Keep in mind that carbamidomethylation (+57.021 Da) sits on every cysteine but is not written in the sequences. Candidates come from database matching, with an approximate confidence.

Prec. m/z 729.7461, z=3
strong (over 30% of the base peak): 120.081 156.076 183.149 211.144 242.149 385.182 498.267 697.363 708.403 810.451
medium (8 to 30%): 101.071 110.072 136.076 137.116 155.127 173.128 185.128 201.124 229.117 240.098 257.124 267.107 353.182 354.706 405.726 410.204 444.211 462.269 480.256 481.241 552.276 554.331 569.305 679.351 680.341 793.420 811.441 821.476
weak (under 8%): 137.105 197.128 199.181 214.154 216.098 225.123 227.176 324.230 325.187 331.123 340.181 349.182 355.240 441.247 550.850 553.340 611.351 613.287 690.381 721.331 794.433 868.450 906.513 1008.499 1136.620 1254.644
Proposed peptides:
1) QQLGAAQILQSDLLPILTQH 99%
Elemental formula: C97H163N27O30 | Precursor mass error: +4.8 ppm | Matched intensity: 72% | Source protein: Protein timeless homolog (TIMELESS, Q9UNS1) | Location: 53-72 | Organism: Homo sapiens | Residues the ladder does not order: L3-A5, L9-Q10, S11-L14, T18-Q19
Marked peaks: 101.071 (a1+), 110.072 (H immonium), 156.076 (y1+), 183.149 (int LP-CO), 199.181 (int IL-CO), 201.124 (int DL-CO), 211.144 (int LP), 214.154 (int QL-CO), 216.098 (int QS), 227.176 (int IL), 229.117 (int DL), 240.098 (b2-NH3+), 242.149 (int QL), 257.124 (b2+), 267.107 (y2-NH3+), 324.230 (int LLP), 331.123 (int QSD), 353.182 (b3-NH3+), 354.706 (y6++), 385.182 (y3+), 410.204 (b4-NH3+), 444.211 (int LQSD), 480.256 (b5-H2O+), 481.241 (b5-NH3+), 498.267 (b5+), 552.276 (b6-NH3+), 569.305 (b6+), 611.351 (y5+), 679.351 (b7-H2O+), 680.341 (b7-NH3+), 697.363 (b7+), 708.403 (y6+), 793.420 (b8-NH3+), 810.451 (b8+), 1136.620 (y10+)

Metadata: The sample comes from Homo sapiens. Experimental condition: material: formalin-fixed paraffin-embedded tumor tissue; clinical group: diffuse large B-cell lymphoma; mixed: patient tumor and super-SILAC cell line standard; extract: tryptic peptides, strong anion exchange fractionation. MS/MS fragmentation: HCD.